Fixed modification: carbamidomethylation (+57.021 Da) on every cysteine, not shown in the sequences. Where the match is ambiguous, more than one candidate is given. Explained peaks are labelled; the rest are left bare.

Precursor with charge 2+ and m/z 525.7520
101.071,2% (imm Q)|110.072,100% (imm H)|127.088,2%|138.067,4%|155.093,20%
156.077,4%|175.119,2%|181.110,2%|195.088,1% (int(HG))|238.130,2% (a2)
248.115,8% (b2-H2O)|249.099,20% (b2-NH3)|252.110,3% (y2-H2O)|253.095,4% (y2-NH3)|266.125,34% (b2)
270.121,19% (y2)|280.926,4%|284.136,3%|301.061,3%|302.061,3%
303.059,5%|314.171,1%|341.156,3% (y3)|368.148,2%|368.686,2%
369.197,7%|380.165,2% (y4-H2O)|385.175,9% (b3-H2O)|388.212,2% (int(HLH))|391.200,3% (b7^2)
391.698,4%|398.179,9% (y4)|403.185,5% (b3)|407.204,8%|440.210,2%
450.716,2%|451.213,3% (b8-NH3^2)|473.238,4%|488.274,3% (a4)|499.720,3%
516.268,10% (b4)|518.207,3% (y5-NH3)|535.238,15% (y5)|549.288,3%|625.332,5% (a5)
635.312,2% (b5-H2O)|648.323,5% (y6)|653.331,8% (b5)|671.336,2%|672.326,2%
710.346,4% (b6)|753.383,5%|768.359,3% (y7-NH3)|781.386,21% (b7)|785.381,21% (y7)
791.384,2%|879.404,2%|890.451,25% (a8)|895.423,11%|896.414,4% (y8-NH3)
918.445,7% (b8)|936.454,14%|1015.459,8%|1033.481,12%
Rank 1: HQHLHGAHN (confident, 99%)
Modifications: none
Elemental formula: C44H63N19O12
Precursor mass error: -0.9 ppm
Matched intensity: 71%
Backbone bonds with an ion: 7 of 8
Protein match: D-amino acid dehydrogenase (dadA, A0A7H8UG41)
Organism: Enterobacter cloacae
Residues whose order the peaks leave open: H1-Q2

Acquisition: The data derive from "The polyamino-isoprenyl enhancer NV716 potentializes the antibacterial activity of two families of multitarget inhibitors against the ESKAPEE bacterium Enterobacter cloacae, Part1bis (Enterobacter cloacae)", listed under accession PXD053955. The sample was prepared from Enterobacter cloacae. The sample: strain: ATCC 23355; material: cell lysate; extract: streptavidin enrichment of click-labelled proteins. Proteolysis: trypsin. Data acquired on Q Exactive Plus. Fragments with a clear isotope pattern were recalculated as singly charged ions.